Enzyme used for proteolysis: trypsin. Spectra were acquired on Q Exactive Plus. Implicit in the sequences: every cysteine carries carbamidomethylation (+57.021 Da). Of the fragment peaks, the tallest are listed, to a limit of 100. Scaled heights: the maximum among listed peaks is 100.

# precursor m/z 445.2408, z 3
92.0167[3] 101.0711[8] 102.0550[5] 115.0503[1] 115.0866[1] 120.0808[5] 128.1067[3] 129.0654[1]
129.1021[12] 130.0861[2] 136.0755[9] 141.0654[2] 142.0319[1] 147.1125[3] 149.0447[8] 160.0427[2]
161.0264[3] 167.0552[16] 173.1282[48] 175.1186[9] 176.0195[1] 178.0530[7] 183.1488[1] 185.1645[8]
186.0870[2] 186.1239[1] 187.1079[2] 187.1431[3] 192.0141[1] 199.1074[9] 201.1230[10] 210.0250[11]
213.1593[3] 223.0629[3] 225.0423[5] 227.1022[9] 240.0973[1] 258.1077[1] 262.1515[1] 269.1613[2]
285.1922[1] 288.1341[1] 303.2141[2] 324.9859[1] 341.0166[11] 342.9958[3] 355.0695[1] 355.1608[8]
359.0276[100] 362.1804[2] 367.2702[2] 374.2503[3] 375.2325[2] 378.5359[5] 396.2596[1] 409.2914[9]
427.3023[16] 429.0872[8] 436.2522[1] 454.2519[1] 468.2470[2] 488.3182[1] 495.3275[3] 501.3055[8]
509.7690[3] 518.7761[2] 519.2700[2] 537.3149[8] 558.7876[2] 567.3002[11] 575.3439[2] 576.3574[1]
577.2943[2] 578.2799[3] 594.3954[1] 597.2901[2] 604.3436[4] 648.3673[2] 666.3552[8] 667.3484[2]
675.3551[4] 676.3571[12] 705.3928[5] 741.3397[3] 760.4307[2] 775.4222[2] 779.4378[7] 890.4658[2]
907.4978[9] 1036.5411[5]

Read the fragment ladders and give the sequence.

The precursor appears at m/z 445.2408 with charge 3+; its neutral mass is 1332.701 Da.

The y-ion series, read from the C-terminus, with a start of 19.018 (water plus a proton):
y1 175.1186: +156.1008 = R
y2 303.2141: +128.0955 = K
y3 374.2503: +71.0362 = A
y4 537.3149: +163.0646 = Y
y5 666.3552: +129.0403 = E
y6 779.4378: +113.0826 = L/I
y7 907.4978: +128.0600 = Q
y8 1036.5411: +129.0433 = E
Delta mass, final y ion to intact peptide (MH+): 297.17 = a gap of unknown composition

Together the steps give (297.17 Da)EQLEYAKR, with each open stretch written as its mass. Leu and Ile weigh the same, so both are written L.

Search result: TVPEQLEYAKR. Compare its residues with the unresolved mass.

297.17 Da is TVP, whose residues add up to 297.169.
The whole peptide comes to 1332.704 Da, against 1332.701 measured.

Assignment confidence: 0.99
What each peak is: y1 at 175.1186 | y2 at 303.2141 | y3 at 374.2503 | y4 at 537.3149 | y4++ at 269.1613 | y5 at 666.3552 | y6 at 779.4378 | y7 at 907.4978 | y7++ at 454.2519 | y8 at 1036.5411 | y8++ at 518.7761 | y9++ at 567.3002 | y9+++ at 378.5359 | b2 at 201.1230 | y7-NH3 at 890.4658 | y8-H2O++ at 509.7690 | y9-NH3++ at 558.7876 | a2 at 173.1282 | PEQ internal at 355.1608 | PEQL internal at 468.2470 | PEQLE internal at 597.2901 | imm Q at 101.0711 | imm E at 102.0550 | imm Y at 136.0755